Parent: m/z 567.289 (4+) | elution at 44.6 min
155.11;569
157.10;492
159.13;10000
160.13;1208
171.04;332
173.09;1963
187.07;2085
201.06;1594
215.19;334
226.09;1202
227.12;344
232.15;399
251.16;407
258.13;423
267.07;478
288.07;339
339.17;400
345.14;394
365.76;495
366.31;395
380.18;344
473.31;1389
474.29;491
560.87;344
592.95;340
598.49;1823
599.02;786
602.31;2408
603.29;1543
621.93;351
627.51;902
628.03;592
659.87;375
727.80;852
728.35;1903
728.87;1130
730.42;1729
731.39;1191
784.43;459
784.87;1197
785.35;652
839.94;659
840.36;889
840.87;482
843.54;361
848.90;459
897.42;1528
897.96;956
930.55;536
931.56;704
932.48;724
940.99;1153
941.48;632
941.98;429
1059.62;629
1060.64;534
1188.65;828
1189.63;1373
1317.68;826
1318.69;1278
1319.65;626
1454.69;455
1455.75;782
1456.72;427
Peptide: not identified
Precursor neutral mass: 2265.127 Da

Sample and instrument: Digestion: trypsin. Fragmentation was carried out by HCD. Low-resolution MS/MS; allow 0.5 m/z on fragment masses.